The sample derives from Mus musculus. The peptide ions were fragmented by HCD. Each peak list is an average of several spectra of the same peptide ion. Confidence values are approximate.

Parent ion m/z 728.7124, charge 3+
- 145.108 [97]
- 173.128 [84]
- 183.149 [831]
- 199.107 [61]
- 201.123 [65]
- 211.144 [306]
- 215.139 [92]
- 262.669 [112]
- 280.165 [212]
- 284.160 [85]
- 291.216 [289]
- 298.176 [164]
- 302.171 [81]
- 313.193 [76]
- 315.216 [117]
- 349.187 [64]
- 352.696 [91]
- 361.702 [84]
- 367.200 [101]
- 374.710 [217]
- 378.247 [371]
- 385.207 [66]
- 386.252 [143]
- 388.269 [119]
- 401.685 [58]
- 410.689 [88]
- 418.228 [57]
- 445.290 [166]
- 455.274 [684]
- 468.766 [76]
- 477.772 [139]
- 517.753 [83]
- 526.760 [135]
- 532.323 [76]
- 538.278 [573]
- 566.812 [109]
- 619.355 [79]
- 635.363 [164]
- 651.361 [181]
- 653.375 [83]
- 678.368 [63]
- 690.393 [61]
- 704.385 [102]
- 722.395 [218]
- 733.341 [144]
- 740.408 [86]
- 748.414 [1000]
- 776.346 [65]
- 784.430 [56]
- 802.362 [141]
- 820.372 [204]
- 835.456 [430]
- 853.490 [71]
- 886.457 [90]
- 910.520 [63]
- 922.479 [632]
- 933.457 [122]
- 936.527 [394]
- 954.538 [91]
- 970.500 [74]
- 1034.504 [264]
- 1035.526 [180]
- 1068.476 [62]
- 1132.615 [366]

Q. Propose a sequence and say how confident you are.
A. [iTRAQ4plex]-GLAS[Phospho]PTSITPISSPLC[Carbamidomethyl]SK[iTRAQ4plex]
Conf.: very strong, 99%
Not ruled out: none close

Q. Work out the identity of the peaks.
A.
* 145.108 = whole tag
* 173.128 = int SI-CO
* 183.149 = int PI-CO
* 199.107 = int PT
* 201.123 = int SI
* 211.144 = int PI
* 215.139 = int IT
* 280.165 = int PIS-H2O
* 284.160 = int TSI-H2O
* 291.216 = y1
* 298.176 = int PIS
* 302.171 = int TSI
* 315.216 = b2
* 374.710 = y5++
* 378.247 = y2
* 385.207 = int PISS
* 386.252 = b3
* 418.228 = y6++
* 455.274 = b4-H3PO4
* 538.278 = y3
* 566.812 = y9++
* 651.361 = y4
* 653.375 = b6-H3PO4
* 733.341 = b6-H2O
* 740.408 = b7-H3PO4
* 748.414 = y5
* 820.372 = b7-H2O
* 853.490 = b8-H3PO4
* 922.479 = y7
* 933.457 = b8-H2O
* 954.538 = b9-H3PO4
* 1034.504 = b9-H2O
* 1132.615 = y9

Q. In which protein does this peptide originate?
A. Supervillin (Svil, Q8K4L3), residues 1178 to 1195.

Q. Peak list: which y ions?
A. y1, y2, y3, y4, y5, y6, y7 and y9.